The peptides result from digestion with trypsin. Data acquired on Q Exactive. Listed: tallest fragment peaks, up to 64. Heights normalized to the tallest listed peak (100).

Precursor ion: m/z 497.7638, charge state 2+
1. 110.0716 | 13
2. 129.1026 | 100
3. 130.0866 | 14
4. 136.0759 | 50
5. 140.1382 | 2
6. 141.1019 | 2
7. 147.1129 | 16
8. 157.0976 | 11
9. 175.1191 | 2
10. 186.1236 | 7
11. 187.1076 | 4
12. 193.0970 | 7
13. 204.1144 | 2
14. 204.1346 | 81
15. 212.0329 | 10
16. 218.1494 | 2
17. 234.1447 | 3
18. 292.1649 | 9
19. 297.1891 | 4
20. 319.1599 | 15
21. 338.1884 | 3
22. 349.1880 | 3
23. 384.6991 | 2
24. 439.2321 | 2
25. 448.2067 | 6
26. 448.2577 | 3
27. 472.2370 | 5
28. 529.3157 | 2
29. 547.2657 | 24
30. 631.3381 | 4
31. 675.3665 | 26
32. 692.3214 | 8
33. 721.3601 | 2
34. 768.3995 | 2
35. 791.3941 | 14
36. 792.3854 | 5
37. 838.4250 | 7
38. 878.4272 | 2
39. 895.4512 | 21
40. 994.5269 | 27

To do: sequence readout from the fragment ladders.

The precursor sits at m/z 497.7638 with charge 2+, so the neutral mass is 993.513 Da.

Reading the y ions from the C-terminus, with water plus a proton (19.018) as the start:
y1 147.1129: +128.0951 = K
y2 204.1346: +57.0217 = G
y3 319.1599: +115.0253 = D
y4 448.2067: +129.0468 = E
y5 547.2657: +99.0590 = V
y6 675.3665: +128.1008 = K
y7 838.4250: +163.0585 = Y
y8 895.4512: +57.0262 = G
Step from the final y ion to the whole peptide (MH+): 99.07 = V

Starting from a proton (1.007), the b series reads from the N-terminus:
b 157.0976: +156.0903 = possibly R, or G + V
b 448.2577: +291.1601 = possibly K + Y
b 791.3941: +343.1364 = residues left unassigned
The last b ion falls 185.12 short of MH+ minus water, which corresponds to possibly G + K

We match the spectrum to VGYKVEDGK, calculated mass 993.513 Da.

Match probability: 99%
Annotation: 129.1026 a2; 130.0866 y1-NH3; 136.0759 immonium Y; 147.1129 y1; 157.0976 b2; 186.1236 y2-H2O; 187.1076 y2-NH3; 204.1346 y2; 292.1649 a3; 319.1599 y3; 338.1884 y6++; 349.1880 GYK internal; 439.2321 y8-H2O++; 448.2067 y4; 448.2577 b4; 472.2370 KVED internal; 529.3157 b5-H2O; 547.2657 y5; 675.3665 y6; 791.3941 b7; 838.4250 y7; 878.4272 y8-NH3; 895.4512 y8; 994.5269 precursor